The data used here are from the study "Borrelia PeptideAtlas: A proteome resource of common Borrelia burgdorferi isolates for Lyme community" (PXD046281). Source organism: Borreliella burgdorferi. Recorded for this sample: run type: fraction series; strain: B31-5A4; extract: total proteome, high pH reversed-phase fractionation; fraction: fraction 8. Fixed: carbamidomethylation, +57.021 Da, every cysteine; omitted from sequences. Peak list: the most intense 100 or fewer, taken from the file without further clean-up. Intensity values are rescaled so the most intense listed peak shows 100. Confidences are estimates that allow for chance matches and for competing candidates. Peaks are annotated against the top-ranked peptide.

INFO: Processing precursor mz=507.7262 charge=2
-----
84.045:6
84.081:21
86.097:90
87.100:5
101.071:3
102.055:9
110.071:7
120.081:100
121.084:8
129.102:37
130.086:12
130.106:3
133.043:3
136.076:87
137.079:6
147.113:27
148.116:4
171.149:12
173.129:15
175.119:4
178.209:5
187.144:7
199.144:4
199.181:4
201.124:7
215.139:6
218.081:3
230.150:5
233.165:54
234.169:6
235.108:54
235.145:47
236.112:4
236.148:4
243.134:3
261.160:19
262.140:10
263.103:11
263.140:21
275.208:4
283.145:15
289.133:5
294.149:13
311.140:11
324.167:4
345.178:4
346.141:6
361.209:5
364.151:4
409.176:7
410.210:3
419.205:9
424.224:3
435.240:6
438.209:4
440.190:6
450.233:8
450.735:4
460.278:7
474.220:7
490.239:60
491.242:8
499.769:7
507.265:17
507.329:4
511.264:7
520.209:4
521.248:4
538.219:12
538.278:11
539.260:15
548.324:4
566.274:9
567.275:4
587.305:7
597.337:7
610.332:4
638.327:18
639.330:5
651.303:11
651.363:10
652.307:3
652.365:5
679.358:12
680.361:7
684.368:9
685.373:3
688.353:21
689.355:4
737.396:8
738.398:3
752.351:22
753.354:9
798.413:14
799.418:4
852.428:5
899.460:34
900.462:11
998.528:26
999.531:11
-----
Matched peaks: 147.113 y1, 294.149 y2, 409.176 y3, 538.219 y4, 651.303 y5, 752.351 y6, 263.103 b2, 364.151 b3, 129.102 y1-H2O, 130.086 y1-NH3, 230.150 y2-CH4SO, 345.178 y3-CH4SO, 474.220 y4-CH4SO, 520.209 y4-H2O, 587.305 y5-CH4SO, 688.353 y6-CH4SO, 346.141 b3-H2O, 235.108 a2, 84.045 E-H2O immonium, 84.081 K-NH3 immonium, 86.097 L/I immonium, 102.055 E immonium, 120.081 F immonium, 87.100 L/I immonium isotope, 121.084 F immonium isotope, 130.106 y1-H2O isotope, 148.116 y1 isotope, 236.112 a2 isotope, 652.307 y5 isotope, 689.355 y6-CH4SO isotope, 753.354 y6 isotope
Best match: N[Deamidated]FTLEDM[Oxidation]K (prob. 99%)
Modifications: deamidation on N1 and oxidation on M7; Monoisotopic mass: 1013.4376 Da; Precursor error: +0.3 ppm; Neutral mass: 1013.438 Da